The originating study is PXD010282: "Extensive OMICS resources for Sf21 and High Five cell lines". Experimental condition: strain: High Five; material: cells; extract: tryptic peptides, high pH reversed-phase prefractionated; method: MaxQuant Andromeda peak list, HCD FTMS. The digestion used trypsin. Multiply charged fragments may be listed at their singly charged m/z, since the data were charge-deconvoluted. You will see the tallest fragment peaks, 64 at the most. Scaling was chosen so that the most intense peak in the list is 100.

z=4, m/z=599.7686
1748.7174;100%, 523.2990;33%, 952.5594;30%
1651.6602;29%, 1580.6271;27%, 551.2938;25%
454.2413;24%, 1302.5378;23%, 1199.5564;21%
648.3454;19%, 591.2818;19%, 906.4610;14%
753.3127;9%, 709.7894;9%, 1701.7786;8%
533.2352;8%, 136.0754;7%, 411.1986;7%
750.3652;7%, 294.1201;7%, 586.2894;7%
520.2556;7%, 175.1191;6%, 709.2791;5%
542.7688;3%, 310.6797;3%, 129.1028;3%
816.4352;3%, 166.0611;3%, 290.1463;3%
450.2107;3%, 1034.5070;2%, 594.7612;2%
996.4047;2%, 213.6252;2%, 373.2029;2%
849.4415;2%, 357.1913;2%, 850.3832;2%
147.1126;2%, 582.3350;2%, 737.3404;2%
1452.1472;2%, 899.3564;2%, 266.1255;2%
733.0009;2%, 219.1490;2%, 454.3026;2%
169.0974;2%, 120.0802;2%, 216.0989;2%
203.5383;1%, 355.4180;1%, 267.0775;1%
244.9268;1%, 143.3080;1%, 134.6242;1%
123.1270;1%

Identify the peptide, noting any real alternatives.
  AERPPPPAYDDRYN[Deamidated]GYGGEDR (strong, 95%)

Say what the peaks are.
136.0754,Y immonium
169.0974,int. PA
175.1191,y1
290.1463,y2
357.1913,b3
373.2029,b7^2
454.2413,b4
523.2990,a5
533.2352,y5
551.2938,b5
648.3454,b6
709.2791,y12^2
753.3127,y7
816.4352,b8
1302.5378,y11
1580.6271,y13
1651.6602,y14
1748.7174,y15

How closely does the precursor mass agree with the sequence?
Compared with the calculated m/z (599.7689), the error amounts to -0.5 ppm.

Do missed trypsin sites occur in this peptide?
Number missed: 1, directly after R12.